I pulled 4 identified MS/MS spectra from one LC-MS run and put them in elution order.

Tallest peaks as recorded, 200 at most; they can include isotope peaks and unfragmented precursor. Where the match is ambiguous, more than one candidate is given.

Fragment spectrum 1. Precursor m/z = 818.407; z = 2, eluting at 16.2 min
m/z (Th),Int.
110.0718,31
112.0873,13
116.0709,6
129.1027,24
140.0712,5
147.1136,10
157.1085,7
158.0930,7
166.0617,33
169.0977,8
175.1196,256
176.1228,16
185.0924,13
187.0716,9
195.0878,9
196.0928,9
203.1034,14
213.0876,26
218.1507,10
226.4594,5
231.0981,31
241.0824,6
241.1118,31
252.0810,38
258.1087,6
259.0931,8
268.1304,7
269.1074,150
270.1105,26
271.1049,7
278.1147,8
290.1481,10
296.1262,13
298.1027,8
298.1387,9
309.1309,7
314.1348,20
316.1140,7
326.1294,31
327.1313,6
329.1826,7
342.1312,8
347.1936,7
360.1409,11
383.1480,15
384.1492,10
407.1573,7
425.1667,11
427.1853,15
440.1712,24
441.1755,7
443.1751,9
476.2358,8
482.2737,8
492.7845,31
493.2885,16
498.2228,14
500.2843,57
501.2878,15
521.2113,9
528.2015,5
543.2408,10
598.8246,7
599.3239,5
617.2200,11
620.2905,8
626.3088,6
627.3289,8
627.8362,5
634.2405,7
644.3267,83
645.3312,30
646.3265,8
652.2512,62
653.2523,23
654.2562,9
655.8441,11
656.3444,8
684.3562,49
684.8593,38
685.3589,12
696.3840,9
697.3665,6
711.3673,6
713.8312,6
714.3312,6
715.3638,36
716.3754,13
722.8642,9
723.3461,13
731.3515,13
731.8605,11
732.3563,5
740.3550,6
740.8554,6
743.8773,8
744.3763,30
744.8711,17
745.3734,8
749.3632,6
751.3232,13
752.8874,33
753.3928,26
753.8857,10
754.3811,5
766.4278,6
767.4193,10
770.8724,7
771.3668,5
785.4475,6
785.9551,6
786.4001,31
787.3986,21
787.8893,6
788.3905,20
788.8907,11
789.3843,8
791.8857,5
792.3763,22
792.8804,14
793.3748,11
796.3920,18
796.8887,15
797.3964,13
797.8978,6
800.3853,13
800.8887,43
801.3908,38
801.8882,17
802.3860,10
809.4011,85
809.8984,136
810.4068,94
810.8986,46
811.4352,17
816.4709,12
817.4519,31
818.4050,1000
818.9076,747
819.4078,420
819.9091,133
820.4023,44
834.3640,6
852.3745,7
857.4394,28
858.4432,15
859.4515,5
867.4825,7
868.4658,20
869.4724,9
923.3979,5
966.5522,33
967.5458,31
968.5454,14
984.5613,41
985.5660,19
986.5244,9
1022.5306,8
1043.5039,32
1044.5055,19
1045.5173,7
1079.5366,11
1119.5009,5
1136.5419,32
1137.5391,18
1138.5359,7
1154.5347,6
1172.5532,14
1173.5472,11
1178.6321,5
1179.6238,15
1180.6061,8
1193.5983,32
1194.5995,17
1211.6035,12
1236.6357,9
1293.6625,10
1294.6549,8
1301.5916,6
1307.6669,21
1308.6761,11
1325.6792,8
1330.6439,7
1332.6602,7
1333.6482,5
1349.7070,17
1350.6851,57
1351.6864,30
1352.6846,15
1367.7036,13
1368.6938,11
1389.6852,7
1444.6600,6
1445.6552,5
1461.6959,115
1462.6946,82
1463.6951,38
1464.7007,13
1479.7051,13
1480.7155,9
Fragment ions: 175.1196 y1; 290.1481 y2; 500.2843 y4; 984.5613 y9; 492.7845 y9++; 598.8246 y11++; 655.8441 y13++; 1367.7036 y14; 684.3562 y14++; 752.8874 y15++; 269.1074 b2; 326.1294 b3; 383.1480 b4; 440.1712 b5; 652.2512 b7; 751.3232 b8; 852.3745 b9; 1461.6959 b15; 731.3515 b15++; 157.1085 y1-H2O; 158.0930 y1-NH3; 482.2737 y4-H2O; 696.3840 y6-NH3; 766.4278 y7-H2O; 767.4193 y7-NH3; 867.4825 y8-H2O; 868.4658 y8-NH3; 966.5522 y9-H2O; 1178.6321 y11-H2O; 1179.6238 y11-NH3; 1236.6357 y12-NH3; 1293.6625 y13-NH3; 1349.7070 y14-H2O; 1350.6851 y14-NH3; 743.8773 y15-H2O++; 744.3763 y15-NH3++; 634.2405 b7-H2O; 834.3640 b9-H2O; 1119.5009 b12-NH3; 1444.6600 b15-NH3; 241.1118 a2; 809.4011 precursor-H2O++; 809.8984 precursor-NH3++; 818.4050 precursor++; 185.0924 int. PD-CO; 195.0878 int. HG; 213.0876 int. PD; 270.1105 int. GPD; 309.1309 int. HGGG; 327.1313 int. GGPD; 329.1826 int. VTAG; 110.0718 Imm-H; 112.0873 Imm-R-NH3; 176.1228 y1 iso1; 441.1755 b5 iso1; 493.2885 y9++ iso1; 501.2878 y4 iso1; 599.3239 y11++ iso1; 653.2523 b7 iso1; 654.2562 b7 iso2; 656.3444 y13++ iso1; 684.8593 y14++ iso1; 685.3589 y14++ iso2; 744.8711 y15-NH3++ iso1; 745.3734 y15-NH3++ iso2; 753.3928 y15++ iso1; 810.4068 precursor-NH3++ iso1; 818.9076 precursor++ iso1; 819.4078 precursor++ iso2; 819.9091 precursor++ iso3; 869.4724 y8-NH3 iso1; 985.5660 y9 iso1; 1294.6549 y13-NH3 iso1; 1351.6864 y14-NH3 iso1; 1352.6846 y14-NH3 iso2; 1445.6552 b15-NH3 iso1; 1462.6946 b15 iso1; 1463.6951 b15 iso2; 1464.7007 b15 iso3
Suggested sequence: MHGGGPDVTAGRPLDR, very high, 99%
Mods: none | Residues whose order the peaks leave open: P6-D7, A10-R12, P13-L14

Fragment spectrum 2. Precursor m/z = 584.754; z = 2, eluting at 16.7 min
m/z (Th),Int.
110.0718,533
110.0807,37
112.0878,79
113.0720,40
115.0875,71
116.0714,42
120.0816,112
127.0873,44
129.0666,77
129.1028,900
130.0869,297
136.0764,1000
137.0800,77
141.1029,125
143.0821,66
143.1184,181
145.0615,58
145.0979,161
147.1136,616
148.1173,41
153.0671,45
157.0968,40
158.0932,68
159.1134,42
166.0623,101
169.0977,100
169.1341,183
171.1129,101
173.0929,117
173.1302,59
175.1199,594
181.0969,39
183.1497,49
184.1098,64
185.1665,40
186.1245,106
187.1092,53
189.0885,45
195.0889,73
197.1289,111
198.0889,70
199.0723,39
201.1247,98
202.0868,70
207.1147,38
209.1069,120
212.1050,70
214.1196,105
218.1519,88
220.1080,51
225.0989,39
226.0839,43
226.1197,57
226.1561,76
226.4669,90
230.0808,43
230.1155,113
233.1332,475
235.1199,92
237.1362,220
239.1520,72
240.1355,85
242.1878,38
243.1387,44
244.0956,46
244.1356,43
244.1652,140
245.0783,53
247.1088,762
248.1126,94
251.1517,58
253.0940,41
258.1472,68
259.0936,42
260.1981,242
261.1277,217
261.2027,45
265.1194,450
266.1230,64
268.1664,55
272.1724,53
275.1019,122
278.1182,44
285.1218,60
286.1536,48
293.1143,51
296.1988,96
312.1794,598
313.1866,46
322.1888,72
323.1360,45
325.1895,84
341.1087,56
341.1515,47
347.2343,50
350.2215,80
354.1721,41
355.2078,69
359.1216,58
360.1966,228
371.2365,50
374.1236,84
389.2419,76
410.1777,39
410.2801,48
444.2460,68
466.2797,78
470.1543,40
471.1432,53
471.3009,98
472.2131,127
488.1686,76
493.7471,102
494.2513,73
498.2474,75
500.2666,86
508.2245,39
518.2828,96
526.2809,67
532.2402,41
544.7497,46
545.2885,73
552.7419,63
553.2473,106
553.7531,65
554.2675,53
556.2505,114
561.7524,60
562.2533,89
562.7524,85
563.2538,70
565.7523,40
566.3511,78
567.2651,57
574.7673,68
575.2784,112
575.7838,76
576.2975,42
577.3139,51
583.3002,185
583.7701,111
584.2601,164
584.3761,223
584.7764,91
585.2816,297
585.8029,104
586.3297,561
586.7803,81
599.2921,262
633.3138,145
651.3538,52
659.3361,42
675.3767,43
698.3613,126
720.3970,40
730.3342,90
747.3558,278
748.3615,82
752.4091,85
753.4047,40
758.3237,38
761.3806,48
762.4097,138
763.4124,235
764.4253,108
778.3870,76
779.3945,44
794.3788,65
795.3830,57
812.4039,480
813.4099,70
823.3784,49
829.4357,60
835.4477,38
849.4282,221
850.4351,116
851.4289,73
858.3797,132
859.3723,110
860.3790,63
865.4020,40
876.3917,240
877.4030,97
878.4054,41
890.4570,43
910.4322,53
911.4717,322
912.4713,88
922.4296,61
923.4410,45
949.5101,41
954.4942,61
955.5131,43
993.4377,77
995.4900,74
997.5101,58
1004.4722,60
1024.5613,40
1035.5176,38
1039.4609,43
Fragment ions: 147.1136 y1; 260.1981 y2; 389.2419 y3; 518.2828 y4; 633.3138 y5; 747.3558 y6; 876.3917 y7; 1039.4609 y8; 293.1143 b2; 129.1028 y1-H2O; 130.0869 y1-NH3; 242.1878 y2-H2O; 730.3342 y6-NH3; 859.3723 y7-NH3; 275.1019 b2-H2O; 265.1194 a2; 341.1087 int. END-H2O; 359.1216 int. END; 374.1236 int. DEE; 488.1686 int. ENDE; 136.0764 Imm-Y; 137.0800 Imm-Y iso1; 148.1173 y1 iso1; 261.2027 y2 iso1; 266.1230 a2 iso1; 748.3615 y6 iso1; 860.3790 y7-NH3 iso1; 877.4030 y7 iso1; 878.4054 y7 iso2
Suggested sequence: EYENDEELK, very high, 99%
Mods: none | Residues whose order the peaks leave open: none

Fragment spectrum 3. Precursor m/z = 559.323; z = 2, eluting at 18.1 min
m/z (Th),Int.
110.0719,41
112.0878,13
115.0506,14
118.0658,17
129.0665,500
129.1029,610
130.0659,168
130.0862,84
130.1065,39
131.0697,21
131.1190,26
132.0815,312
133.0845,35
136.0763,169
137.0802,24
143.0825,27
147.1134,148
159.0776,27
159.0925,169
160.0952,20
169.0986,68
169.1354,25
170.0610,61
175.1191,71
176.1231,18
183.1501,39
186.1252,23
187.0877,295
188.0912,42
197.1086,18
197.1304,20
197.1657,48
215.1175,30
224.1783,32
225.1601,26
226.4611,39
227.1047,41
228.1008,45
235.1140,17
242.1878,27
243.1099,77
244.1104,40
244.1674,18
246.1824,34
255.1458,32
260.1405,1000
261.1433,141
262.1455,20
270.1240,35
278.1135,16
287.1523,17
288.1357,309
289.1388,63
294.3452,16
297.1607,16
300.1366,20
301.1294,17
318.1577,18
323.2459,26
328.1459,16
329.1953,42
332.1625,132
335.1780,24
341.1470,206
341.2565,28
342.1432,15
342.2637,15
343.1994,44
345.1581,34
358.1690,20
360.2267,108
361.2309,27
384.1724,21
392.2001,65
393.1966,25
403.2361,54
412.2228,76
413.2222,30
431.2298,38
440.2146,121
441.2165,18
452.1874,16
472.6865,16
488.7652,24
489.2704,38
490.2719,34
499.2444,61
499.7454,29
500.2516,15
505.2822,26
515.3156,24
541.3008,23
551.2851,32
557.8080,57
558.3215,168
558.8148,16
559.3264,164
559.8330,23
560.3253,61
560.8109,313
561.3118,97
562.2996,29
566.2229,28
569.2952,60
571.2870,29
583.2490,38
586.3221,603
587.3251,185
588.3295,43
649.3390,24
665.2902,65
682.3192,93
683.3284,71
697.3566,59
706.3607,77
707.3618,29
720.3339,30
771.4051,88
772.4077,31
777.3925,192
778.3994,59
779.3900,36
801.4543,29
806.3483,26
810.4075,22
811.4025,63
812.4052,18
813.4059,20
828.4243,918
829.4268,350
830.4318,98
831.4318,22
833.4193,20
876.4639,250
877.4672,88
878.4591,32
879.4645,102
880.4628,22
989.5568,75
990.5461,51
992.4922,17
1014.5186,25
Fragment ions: 147.1134 y1; 335.1780 y3; 392.2001 y4; 505.2822 y5; 562.2996 y6; 649.3390 y7; 706.3607 y8; 777.3925 y9; 876.4639 y10; 989.5568 y11; 242.1878 b2; 341.2565 b3; 129.1029 y1-H2O; 130.0862 y1-NH3; 224.1783 b2-H2O; 225.1601 b2-NH3; 323.2459 b3-H2O; 559.3264 precursor++; 130.1065 y1-H2O iso1; 559.8330 precursor++ iso1; 707.3618 y8 iso1; 778.3994 y9 iso1; 877.4672 y10 iso1
Suggested sequence: KLVAGSGIGGMK, high, 90%
Mods: none | Residues whose order the peaks leave open: G10-M11
Further peaks fit a co-eluting peptide: TWGGQPENVK, charge 2, m/z 558.28; its peaks: 246.1824 y2; 288.1357 b2; 345.1581 b3; 360.2267 y3; 489.2704 y4; 586.3221 y5; 771.4051 y7; 828.4243 y8

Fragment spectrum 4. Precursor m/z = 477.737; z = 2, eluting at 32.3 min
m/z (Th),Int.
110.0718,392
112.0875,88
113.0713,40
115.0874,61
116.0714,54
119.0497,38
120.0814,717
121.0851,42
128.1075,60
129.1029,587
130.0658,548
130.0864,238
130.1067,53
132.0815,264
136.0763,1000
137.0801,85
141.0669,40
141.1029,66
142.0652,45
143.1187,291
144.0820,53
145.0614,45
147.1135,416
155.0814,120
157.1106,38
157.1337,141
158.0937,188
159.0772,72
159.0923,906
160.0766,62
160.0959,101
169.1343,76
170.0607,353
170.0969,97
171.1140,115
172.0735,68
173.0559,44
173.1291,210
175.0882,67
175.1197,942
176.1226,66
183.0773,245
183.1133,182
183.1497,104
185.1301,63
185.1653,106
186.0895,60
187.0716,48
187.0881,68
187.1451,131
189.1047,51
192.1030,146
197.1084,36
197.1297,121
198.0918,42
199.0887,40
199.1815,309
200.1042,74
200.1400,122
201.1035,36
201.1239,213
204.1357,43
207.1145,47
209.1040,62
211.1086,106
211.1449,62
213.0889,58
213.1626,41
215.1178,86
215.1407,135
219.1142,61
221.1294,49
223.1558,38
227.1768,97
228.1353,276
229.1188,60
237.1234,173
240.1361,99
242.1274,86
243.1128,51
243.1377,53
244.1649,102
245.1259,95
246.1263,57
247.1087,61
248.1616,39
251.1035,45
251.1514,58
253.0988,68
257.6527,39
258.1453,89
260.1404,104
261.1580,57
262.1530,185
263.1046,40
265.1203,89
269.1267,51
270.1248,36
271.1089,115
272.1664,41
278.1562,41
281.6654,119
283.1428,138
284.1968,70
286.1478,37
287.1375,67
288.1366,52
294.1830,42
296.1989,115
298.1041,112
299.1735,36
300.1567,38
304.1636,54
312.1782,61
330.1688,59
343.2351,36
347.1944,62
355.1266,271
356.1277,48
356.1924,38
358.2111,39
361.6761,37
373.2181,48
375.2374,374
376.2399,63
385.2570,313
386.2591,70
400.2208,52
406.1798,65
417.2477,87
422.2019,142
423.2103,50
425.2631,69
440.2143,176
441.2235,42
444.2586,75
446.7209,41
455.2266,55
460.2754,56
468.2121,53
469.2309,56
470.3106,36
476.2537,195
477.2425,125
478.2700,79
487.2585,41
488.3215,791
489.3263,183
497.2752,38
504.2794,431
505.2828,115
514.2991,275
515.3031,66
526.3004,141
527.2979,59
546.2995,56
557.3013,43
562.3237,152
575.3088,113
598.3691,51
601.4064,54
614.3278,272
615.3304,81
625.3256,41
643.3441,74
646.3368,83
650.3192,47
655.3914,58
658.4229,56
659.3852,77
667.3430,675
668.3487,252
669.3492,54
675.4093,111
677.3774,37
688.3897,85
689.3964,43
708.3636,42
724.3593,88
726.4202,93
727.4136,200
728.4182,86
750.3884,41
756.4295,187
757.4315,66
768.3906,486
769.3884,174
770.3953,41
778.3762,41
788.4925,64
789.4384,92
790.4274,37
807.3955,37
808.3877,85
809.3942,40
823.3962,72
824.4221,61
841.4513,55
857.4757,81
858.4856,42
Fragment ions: 175.1197 y1; 304.1636 y2; 417.2477 y3; 504.2794 y4; 667.3430 y5; 768.3906 y6; 288.1366 b2; 157.1106 y1-H2O; 158.0937 y1-NH3; 287.1375 y2-NH3; 400.2208 y3-NH3; 650.3192 y5-NH3; 270.1248 b2-H2O; 260.1404 a2; 469.2309 precursor-NH3++; 330.1688 int. SLE; 112.0875 Imm-R-NH3; 136.0763 Imm-Y; 159.0923 Imm-W; 137.0801 Imm-Y iso1; 160.0959 Imm-W iso1; 176.1226 y1 iso1; 505.2828 y4 iso1; 668.3487 y5 iso1; 669.3492 y5 iso2; 769.3884 y6 iso1; 770.3953 y6 iso2
Suggested sequence: WTYSLER, very high, 99%
Mods: none | Residues whose order the peaks leave open: none

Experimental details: Digest: trypsin. The fragmentation method was HCD.